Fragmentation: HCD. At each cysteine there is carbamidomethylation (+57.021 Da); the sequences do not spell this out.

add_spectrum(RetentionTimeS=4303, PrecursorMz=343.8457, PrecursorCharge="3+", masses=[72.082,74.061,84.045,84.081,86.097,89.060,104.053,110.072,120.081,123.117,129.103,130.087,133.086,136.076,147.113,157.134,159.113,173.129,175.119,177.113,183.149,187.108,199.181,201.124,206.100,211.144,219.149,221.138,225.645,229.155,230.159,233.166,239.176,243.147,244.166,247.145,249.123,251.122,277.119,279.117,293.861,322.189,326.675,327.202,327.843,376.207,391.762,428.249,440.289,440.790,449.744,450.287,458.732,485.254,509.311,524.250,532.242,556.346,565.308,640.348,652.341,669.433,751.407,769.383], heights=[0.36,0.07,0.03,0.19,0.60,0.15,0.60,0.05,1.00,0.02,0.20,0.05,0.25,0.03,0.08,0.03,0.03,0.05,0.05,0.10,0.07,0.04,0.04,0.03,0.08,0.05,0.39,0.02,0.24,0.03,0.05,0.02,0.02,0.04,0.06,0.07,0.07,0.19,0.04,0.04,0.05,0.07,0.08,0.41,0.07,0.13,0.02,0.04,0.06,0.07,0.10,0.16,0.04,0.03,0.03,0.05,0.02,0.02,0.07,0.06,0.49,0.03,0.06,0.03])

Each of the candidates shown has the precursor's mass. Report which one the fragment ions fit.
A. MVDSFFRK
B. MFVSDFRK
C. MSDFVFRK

Answer: B
Count the b and y ions that match: 5 for A, 11 for B and 5 for C.

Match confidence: high, 99%
Assigned peaks: 147.113 [y1+], 74.061 [y1++], 450.287 [y3+], 225.645 [y3++], 565.308 [y4+], 652.341 [y5+], 326.675 [y5++], 751.407 [y6+], 376.207 [y6++], 449.744 [y7++], 279.117 [b2+], 129.103 [y1-H2O+], 130.087 [y1-NH3+], 251.122 [a2+], 159.113 [internal-VS-CO], 187.108 [internal-VS], 219.149 [internal-FV-CO], 247.145 [internal-FV], 72.082 [immonium V], 84.081 [immonium K-NH3], 104.053 [immonium M], 120.081 [immonium F]